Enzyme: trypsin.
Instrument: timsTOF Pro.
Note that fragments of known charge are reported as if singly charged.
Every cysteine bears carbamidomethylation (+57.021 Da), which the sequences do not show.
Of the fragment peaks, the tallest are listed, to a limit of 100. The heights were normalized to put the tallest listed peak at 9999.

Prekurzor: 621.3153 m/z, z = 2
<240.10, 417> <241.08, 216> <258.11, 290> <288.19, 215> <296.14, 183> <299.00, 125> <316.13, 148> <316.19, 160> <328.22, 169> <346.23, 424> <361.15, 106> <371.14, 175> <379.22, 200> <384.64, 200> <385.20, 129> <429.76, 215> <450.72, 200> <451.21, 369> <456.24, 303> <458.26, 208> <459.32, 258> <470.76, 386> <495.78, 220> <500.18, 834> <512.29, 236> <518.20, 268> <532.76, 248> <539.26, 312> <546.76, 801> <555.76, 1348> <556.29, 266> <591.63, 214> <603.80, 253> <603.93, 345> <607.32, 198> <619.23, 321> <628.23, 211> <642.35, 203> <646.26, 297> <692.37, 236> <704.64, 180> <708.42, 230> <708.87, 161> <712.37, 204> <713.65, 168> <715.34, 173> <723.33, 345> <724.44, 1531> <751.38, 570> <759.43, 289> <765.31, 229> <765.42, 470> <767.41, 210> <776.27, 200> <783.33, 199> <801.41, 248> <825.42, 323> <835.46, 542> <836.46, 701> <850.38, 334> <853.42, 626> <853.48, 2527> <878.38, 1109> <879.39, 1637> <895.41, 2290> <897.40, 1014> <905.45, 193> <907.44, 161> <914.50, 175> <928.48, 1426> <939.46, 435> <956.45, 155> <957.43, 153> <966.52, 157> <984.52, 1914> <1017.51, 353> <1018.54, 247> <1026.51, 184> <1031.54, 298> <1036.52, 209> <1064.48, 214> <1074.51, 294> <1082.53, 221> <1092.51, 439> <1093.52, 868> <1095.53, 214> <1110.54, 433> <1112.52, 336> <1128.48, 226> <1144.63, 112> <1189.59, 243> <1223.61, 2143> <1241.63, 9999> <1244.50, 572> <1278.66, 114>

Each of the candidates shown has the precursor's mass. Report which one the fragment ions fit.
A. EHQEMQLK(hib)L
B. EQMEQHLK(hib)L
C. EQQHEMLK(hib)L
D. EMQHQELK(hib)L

B

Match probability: 0.90
Fragment matches: b2-H2O+ (240.10); b2-NH3+ (241.08); b2+ (258.11); y2+ (346.23); a3+ (361.15); b3-H2O+ (371.14); y3+ (459.32); b4-H2O+ (500.18); b4+ (518.20); b8-H2O++ (546.76); b8++ (555.76); b5-H2O+ (628.23); b5+ (646.26); y5+ (724.44); b6-H2O+ (765.31); y6-H2O+ (835.46); y6-NH3+ (836.46); y6+ (853.48); b7-H2O+ (878.38); y7-H2O+ (966.52); y7+ (984.52); a8+ (1082.53); b8-H2O+ (1092.51); y8-NH3+ (1095.53); b8+ (1110.54); p+ (1241.63)